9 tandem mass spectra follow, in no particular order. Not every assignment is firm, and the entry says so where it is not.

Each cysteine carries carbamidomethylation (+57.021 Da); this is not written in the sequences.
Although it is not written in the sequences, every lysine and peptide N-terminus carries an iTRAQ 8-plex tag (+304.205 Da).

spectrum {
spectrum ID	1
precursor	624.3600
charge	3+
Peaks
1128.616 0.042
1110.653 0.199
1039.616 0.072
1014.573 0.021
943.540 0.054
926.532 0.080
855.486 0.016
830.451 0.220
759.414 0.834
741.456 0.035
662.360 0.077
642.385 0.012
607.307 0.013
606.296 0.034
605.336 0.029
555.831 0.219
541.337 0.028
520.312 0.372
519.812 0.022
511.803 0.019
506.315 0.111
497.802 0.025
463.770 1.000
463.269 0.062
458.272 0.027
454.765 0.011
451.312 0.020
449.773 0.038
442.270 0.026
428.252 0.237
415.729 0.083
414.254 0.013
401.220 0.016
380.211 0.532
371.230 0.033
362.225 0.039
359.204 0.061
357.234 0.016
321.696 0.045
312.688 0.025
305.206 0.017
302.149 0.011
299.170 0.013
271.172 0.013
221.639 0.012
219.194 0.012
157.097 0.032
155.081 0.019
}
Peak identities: 359.204: y3; 458.272: y4; 605.336: y5; 662.360: y6; 759.414: y7; 380.211: y7++; 830.451: y8; 415.729: y8++; 943.540: y9; 1014.573: y10; 1128.616: y11; 442.270: b1; 221.639: b1++; 541.337: b2; 271.172: b2++; 642.385: b3; 321.696: b3++; 741.456: b4; 371.230: b4++; 428.252: b5++; 926.532: b6; 463.770: b6++; 1039.616: b7; 520.312: b7++; 1110.653: b8; 555.831: b8++; 463.269: y9-H2O++; 312.688: b3-H2O++; 362.225: b4-H2O++; 454.765: b6-H2O++; 511.803: b7-NH3++; 155.081: int PG; 299.170: int NAL; 302.149: int PGF; 401.220: int PGFV
Plausible peptides:
1. HVTVNALAPGFVPSR as its M+2 isotope | 99%
Intensity explained: 93%
Backbone bonds with an ion: 12 of 14

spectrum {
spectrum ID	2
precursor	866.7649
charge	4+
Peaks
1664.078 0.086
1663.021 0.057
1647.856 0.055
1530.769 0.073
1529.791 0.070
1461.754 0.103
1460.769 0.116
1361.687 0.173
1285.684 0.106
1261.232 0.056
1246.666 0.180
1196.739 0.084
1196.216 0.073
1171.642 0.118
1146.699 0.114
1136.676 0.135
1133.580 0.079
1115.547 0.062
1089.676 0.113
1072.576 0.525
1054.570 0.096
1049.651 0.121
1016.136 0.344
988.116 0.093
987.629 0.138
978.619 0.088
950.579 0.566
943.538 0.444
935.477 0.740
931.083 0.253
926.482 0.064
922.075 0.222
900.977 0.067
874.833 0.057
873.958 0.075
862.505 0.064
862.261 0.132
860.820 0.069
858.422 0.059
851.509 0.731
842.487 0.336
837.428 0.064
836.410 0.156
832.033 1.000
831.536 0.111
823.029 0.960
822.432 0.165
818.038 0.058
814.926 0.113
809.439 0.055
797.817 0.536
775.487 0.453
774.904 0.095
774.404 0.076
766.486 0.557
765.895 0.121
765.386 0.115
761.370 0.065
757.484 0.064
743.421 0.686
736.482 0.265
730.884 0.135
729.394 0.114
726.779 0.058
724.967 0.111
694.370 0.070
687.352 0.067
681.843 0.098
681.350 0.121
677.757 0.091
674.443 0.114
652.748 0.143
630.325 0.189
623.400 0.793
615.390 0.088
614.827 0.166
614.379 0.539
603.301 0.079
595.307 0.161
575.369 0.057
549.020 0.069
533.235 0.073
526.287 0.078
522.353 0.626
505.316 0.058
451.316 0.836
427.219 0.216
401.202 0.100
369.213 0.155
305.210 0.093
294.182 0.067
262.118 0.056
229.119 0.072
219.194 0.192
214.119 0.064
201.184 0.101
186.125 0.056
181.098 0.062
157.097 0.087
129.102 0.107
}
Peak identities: 451.316: y1; 614.379: y2; 743.421: y3; 842.487: y4; 943.538: y5; 1072.576: y6; 1171.642: y7; 1285.684: y8; 900.977: y13++; 575.369: b5++; 674.443: b7++; 724.967: b8++; 775.487: b9++; 832.033: b10++; 931.083: b12++; 987.629: b13++; 1016.136: b14++; 1089.676: b15++; 1146.699: b16++; 1196.216: b17++; 1054.570: y6-H2O; 766.486: b9-H2O++; 823.029: b10-H2O++; 922.075: b12-H2O++; 978.619: b13-H2O++; 862.261: p-NH3++++; 186.125: int NV-CO; 214.119: int NV; 229.119: int EV; 262.118: int FN; 369.213: int PTIG; 630.325: int PTIGFN; 305.210: tag ion; 862.505: p-NH3++++ isotope
Plausible peptides:
1. LKLGEVVTTIPTIGFNVETVEYK as its M+1 isotope | 98%
Intensity explained: 48%
Backbone bonds with an ion: 16 of 22

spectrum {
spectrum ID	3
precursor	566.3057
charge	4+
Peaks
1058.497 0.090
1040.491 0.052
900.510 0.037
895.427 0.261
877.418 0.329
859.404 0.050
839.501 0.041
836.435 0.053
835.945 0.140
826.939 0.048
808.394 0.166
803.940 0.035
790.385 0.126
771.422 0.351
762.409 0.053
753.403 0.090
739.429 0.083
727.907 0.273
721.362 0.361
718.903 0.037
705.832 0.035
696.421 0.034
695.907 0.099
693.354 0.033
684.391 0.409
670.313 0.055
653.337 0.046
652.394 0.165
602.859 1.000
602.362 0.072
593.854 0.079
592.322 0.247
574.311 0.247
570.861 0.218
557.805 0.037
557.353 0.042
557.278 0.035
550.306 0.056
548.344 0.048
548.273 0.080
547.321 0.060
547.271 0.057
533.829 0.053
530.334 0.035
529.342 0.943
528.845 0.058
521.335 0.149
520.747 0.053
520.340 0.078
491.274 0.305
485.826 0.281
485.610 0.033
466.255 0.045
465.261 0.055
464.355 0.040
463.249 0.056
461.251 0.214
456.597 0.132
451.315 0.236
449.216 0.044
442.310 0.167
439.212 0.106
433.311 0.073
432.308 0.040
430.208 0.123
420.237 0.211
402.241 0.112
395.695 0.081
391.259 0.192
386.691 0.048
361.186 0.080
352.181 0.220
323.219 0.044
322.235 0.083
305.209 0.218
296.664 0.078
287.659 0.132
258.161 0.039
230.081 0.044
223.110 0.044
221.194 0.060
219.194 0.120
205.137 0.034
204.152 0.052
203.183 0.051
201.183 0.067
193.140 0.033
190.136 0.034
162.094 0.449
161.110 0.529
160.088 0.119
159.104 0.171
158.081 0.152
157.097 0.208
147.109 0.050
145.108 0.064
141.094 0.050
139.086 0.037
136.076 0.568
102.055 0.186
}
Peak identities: 451.315: y1; 442.310: y2++; 485.826: y3++; 529.342: y4++; 602.859: y5++; 402.241: y5+++; 684.391: y6++; 456.597: y6+++; 727.907: y7++; 485.610: y7+++; 771.422: y8++; 835.945: y9++; 420.237: b1; 491.274: b2; 592.322: b3; 721.362: b4; 808.394: b5; 895.427: b6; 1058.497: b7; 520.340: y4-H2O++; 570.861: y5-CH4SO++; 593.854: y5-H2O++; 652.394: y6-CH4SO++; 695.907: y7-CH4SO++; 718.903: y7-H2O++; 803.940: y9-CH4SO++; 826.939: y9-H2O++; 574.311: b3-H2O; 790.385: b5-H2O; 877.418: b6-H2O; 550.306: p-CH4SO++++; 136.076: imm. Y; 305.209: tag ion
Plausible peptides:
1. DATQ[Deamidated]SSYM[Oxidation]SSKK | 99%
Precursor mass error: -1.8 ppm
Intensity explained: 58%
Backbone bonds with an ion: 11 of 11

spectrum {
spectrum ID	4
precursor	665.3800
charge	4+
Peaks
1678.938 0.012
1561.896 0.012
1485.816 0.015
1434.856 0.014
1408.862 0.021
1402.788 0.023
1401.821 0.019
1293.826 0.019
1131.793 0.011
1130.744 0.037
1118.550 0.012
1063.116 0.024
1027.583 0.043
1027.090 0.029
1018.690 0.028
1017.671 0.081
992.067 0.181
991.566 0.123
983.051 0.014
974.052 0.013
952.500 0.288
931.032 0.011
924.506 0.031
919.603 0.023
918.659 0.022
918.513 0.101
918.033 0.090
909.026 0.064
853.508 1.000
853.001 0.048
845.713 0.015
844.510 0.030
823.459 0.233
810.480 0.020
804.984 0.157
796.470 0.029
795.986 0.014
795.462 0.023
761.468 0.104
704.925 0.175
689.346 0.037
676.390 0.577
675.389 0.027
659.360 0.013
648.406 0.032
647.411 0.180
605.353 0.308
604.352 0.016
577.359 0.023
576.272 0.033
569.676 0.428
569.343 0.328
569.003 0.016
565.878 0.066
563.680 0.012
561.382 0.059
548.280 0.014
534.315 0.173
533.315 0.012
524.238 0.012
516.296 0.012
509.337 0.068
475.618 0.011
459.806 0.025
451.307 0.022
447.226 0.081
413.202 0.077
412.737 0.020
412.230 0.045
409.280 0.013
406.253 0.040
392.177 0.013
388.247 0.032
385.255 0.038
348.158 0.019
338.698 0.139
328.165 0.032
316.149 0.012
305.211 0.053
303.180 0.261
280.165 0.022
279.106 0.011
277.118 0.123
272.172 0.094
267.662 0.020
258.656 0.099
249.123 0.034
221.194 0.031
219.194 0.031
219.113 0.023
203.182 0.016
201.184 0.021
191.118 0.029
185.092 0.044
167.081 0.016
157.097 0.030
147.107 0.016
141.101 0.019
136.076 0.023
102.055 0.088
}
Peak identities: 272.172: y2; 385.255: y3; 409.280: y4++; 459.806: y5++; 1017.671: y6; 509.337: y6++; 1130.744: y7; 565.878: y7++; 1293.826: y8; 647.411: y8++; 1408.862: y9; 704.925: y9++; 761.468: y10++; 804.984: y11++; 853.508: y12++; 569.343: y12+++; 918.033: y13++; 991.566: y14++; 1027.090: y15++; 406.253: b1; 534.315: b2; 605.353: b3; 676.390: b4; 823.459: b5; 952.500: b6; 795.986: y11-H2O++; 796.470: y11-NH3++; 844.510: y12-H2O++; 909.026: y13-H2O++; 983.051: y14-NH3++; 659.360: b4-NH3; 577.359: a3; 795.462: a5; 924.506: a6; 157.097: int PS-CO; 167.081: int PS-H2O; 185.092: int PS; 191.118: int AF-CO; 219.113: int AF; 249.123: int FE-CO; 277.118: int FE; 316.149: int SLD; 413.202: int PSLD; 689.346: int PSLDYI; 102.055: imm. E; 136.076: imm. Y; 305.211: tag ion; 569.676: y12+++ isotope; 992.067: y14++ isotope; 1027.583: y15++ isotope
Plausible peptides:
1. TQAAFEPSLDYIVTKIPR as its M+1 isotope | 99%
Intensity explained: 78%
Backbone bonds with an ion: 16 of 17

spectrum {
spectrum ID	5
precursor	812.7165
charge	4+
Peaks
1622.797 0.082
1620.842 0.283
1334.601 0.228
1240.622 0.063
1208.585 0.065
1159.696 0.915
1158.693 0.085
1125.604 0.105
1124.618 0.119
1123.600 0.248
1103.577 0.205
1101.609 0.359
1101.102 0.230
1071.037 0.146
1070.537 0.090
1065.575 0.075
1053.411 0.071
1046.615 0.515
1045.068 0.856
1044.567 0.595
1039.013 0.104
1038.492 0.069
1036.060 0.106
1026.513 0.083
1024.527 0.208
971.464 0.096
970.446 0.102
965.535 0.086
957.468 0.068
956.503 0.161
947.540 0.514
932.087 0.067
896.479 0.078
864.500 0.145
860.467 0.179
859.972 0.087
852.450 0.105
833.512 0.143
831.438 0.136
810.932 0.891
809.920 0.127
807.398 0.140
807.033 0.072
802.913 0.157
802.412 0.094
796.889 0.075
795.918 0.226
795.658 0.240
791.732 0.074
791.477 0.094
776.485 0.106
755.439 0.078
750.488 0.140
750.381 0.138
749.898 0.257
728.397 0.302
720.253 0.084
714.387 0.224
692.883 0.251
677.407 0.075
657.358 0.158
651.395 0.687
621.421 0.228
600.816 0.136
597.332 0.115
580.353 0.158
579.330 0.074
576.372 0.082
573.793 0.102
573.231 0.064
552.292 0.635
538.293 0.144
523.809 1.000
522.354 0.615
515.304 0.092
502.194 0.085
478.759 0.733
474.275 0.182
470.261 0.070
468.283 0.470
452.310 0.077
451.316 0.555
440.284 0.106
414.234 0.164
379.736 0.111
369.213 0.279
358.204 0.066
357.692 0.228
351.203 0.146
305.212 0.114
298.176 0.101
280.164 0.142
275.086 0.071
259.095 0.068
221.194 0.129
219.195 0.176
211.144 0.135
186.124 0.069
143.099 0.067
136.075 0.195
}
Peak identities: 451.316: y1; 522.354: y2; 651.395: y3; 864.500: y5; 1024.527: y6; 1123.600: y7; 1620.842: y12; 810.932: y12++; 860.467: y13++; 1044.567: y17++; 1101.102: y18++; 576.372: b3; 677.407: b4; 776.485: b5; 833.512: b6; 947.540: b7; 1046.615: b8; 1159.696: b9; 802.412: y12-NH3++; 1036.060: y17-NH3++; 280.164: int PLS-H2O; 298.176: int PLS; 369.213: int PLSA; 468.283: int PLSAV; 305.212: tag ion; 802.913: y12-NH3++ isotope; 1045.068: y17++ isotope; 1101.609: y18++ isotope
Plausible peptides:
1. ASLTVGNVLPLSAVPEGTIVCNVEAK as its M+1 isotope | 99%
Intensity explained: 47%
Backbone bonds with an ion: 15 of 25

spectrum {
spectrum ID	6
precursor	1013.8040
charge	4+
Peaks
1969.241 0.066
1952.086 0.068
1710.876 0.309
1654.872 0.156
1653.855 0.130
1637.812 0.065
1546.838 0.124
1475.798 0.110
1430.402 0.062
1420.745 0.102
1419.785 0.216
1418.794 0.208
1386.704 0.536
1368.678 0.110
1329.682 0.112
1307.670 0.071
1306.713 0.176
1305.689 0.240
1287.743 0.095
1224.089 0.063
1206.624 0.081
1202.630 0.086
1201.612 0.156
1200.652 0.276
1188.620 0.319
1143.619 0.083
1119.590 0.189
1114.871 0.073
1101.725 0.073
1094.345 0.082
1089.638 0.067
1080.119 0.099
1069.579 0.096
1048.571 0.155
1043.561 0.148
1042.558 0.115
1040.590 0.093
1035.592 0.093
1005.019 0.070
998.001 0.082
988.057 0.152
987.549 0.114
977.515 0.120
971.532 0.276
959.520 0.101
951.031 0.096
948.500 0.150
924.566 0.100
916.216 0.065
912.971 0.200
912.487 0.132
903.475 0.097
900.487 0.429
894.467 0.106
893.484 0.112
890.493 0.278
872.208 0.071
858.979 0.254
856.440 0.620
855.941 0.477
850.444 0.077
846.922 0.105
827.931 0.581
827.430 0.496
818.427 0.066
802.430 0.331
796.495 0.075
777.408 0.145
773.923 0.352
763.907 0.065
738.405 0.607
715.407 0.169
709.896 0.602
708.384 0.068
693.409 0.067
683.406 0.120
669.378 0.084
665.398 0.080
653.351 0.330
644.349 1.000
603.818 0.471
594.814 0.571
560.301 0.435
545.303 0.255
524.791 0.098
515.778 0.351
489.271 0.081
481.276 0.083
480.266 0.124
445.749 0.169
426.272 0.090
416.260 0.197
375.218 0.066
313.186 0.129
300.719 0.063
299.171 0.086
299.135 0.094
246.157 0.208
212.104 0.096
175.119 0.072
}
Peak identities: 175.119: y1; 246.157: y2; 416.260: y4; 545.303: y5; 715.407: y7; 900.487: y9; 971.532: y10; 1042.558: y11; 1143.619: y12; 1200.652: y13; 777.408: b4; 890.493: b5; 977.515: b6; 1048.571: b7; 1119.590: b8; 1206.624: b9; 1305.689: b10; 1418.794: b11; 1475.798: b12; 1546.838: b13; 1368.678: y15-NH3; 818.427: y18-NH3++; 846.922: y19-NH3++; 903.475: y20-NH3++; 959.520: b6-H2O; 1188.620: b9-H2O; 212.104: int GPG; 299.171: int IGQ; 313.186: int GLAA; 1043.561: y11 isotope; 1419.785: b11 isotope
Plausible peptides:
1. M[Oxidation]DPIISAASVIGAGLSIGLAAIGPGIGQGTAAGQAVEGIAR as its M+1 isotope | 90%
Intensity explained: 28%
Backbone bonds with an ion: 20 of 40

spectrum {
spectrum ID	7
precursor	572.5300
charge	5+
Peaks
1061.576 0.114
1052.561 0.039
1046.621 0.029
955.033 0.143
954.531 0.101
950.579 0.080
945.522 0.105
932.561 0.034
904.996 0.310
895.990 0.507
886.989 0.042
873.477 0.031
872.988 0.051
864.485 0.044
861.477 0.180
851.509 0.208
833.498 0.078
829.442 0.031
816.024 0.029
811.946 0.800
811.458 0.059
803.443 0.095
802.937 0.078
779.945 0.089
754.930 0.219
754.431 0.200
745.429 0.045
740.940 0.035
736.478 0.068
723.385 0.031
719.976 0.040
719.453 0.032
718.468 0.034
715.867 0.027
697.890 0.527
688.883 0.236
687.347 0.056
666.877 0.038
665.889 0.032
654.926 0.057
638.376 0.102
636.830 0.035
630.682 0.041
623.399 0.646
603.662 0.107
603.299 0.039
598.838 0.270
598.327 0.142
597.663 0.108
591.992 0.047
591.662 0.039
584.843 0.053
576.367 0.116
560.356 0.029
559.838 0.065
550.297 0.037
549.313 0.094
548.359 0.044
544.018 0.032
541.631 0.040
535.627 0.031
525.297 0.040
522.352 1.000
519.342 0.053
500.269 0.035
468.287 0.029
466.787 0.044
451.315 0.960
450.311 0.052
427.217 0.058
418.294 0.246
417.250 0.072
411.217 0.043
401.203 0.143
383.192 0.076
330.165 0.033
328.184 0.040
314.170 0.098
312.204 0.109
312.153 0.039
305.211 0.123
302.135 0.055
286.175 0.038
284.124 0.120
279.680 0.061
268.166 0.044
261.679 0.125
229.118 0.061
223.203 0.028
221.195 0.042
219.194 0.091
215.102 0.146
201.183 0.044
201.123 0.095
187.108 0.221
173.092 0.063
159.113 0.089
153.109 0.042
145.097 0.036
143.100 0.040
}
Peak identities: 451.315: y1; 522.352: y2; 261.679: y2++; 623.399: y3; 312.204: y3++; 736.478: y4; 851.509: y5; 950.579: y6; 418.294: b1; 519.342: b2; 576.367: b3; 549.313: b7++; 598.838: b8++; 697.890: b10++; 754.431: b11++; 811.946: b12++; 861.477: b13++; 904.996: b14++; 954.531: b15++; 1061.576: b17++; 718.468: y4-H2O; 719.453: y4-NH3; 833.498: y5-H2O; 417.250: y5-H2O++; 932.561: y6-H2O; 466.787: y6-H2O++; 559.838: y8-H2O++; 666.877: y10-H2O++; 688.883: b10-H2O++; 745.429: b11-H2O++; 802.937: b12-H2O++; 895.990: b14-H2O++; 945.522: b15-H2O++; 1052.561: b17-H2O++; 145.097: int TA-CO; 159.113: int VS-CO; 173.092: int TA; 187.108: int VS; 201.123: int ID-CO; 215.102: int DV; 229.118: int ID; 268.166: int VSV-H2O; 284.124: int DVS-H2O; 286.175: int VSV; 302.135: int DVS; 312.153: int TID-H2O; 314.170: int VVD; 328.184: int IDV; 330.165: int TID; 401.203: int DVSV; 427.217: int PTID; 305.211: tag ion; 754.930: b11++ isotope; 803.443: b12-H2O++ isotope; 955.033: b15++ isotope
Plausible peptides:
1. ITGM[Oxidation]AFRVPTIDVSVVDLTAK as its M+1 isotope | 99%
Intensity explained: 81%
Backbone bonds with an ion: 16 of 20

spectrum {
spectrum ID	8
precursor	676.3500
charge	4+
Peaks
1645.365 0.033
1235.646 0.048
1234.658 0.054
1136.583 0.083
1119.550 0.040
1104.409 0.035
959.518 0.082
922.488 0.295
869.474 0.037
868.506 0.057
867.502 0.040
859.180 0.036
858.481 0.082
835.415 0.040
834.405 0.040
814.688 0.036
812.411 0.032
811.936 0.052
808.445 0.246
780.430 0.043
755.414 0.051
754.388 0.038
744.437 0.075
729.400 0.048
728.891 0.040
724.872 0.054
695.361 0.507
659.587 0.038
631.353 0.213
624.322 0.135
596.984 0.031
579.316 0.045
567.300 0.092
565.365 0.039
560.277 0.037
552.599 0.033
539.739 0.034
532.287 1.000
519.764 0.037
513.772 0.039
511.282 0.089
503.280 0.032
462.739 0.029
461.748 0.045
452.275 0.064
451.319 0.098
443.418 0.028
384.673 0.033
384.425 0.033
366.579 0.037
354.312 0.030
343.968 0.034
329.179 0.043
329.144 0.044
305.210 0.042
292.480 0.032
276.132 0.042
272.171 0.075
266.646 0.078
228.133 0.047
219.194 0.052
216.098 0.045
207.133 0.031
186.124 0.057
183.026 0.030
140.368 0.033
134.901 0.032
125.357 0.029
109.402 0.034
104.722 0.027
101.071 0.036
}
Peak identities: 272.171: y2; 532.287: y4; 266.646: y4++; 631.353: y5; 744.437: y6; 858.481: y7; 959.518: y8; 1234.658: y10; 452.275: b1; 567.300: b2; 624.322: b3; 695.361: b4; 808.445: b5; 922.488: b6; 1136.583: b8; 1235.646: b9; 1119.550: b8-NH3; 216.098: int TN; 228.133: int LN; 276.132: int FQ; 329.144: int NVD; 329.179: int TNL; 101.071: imm. Q; 305.210: tag ion
Plausible peptides:
1. FDGALNVDVTEFQTNLVPYPR as its M+3 isotope | 90%
2. FDGALNVDVTEFQ[Deamidated]TNLVPYPR as its M+2 isotope | 5%
Intensity explained: 65%
Backbone bonds with an ion: 15 of 20

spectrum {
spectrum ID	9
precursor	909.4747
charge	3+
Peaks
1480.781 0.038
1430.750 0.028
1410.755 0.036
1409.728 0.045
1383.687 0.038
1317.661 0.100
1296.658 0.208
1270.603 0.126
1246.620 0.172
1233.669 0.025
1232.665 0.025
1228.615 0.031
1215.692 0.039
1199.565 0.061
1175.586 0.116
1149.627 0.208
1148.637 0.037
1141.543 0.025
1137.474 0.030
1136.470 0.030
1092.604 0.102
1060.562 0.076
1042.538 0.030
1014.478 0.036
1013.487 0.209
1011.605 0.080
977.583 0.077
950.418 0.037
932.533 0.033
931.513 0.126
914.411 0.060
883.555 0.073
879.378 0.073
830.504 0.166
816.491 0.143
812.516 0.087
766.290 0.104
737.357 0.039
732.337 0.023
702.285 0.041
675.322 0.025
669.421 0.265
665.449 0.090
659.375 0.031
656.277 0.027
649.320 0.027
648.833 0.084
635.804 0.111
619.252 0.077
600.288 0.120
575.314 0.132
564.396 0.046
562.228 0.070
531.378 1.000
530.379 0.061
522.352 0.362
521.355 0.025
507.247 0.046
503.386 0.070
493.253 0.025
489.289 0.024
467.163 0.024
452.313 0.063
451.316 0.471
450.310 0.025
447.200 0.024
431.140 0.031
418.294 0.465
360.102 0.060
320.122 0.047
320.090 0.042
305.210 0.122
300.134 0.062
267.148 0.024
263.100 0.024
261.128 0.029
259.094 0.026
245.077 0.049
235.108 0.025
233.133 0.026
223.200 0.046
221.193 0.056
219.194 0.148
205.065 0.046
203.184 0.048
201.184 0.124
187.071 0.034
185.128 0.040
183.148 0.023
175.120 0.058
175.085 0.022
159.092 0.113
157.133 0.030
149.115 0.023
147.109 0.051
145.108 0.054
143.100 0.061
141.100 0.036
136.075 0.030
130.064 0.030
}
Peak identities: 451.316: y1; 522.352: y2; 669.421: y3; 816.491: y4; 931.513: y5; 1060.562: y6; 1175.586: y7; 1246.620: y8; 1317.661: y9; 1430.750: y10; 418.294: b1; 531.378: b2; 830.504: b4; 977.583: b5; 1092.604: b6; 1149.627: b7; 1296.658: b8; 1409.728: b9; 1480.781: b10; 1042.538: y6-H2O; 1228.615: y8-H2O; 1232.665: b8-CH4SO; 503.386: a2; 157.133: int LA-CO; 185.128: int LA; 187.071: int AD; 205.065: int GM[Oxidation]; 233.133: int M[Oxidation]L-CO; 235.108: int FD-CO; 245.077: int DE; 261.128: int M[Oxidation]L; 263.100: int FD; 300.134: int PW[Oxidation]; 320.090: int DGM[Oxidation]; 320.122: int FDG; 360.102: int DED; 431.140: int ADED; 447.200: int PW[Oxidation]F; 562.228: int PW[Oxidation]FD; 619.252: int PW[Oxidation]FDG; 766.290: int PW[Oxidation]FDGM[Oxidation]; 159.092: imm. W; 305.210: tag ion; 1233.669: b8-CH4SO isotope
Plausible peptides:
1. LLPW[Oxidation]FDGM[Oxidation]LAADEDFFAK | 55%
2. LLP[Oxidation]WFDGM[Oxidation]LAADEDFFAK | 20%
3. something unlisted | 25%

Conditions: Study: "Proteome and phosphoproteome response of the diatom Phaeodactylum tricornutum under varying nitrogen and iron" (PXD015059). The origin of the sample is Phaeodactylum tricornutum. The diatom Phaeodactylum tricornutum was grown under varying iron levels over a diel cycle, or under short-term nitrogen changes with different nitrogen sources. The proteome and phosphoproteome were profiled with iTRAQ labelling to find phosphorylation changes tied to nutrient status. Proteolysis was carried out with trypsin. MS instrument: LTQ Orbitrap Velos.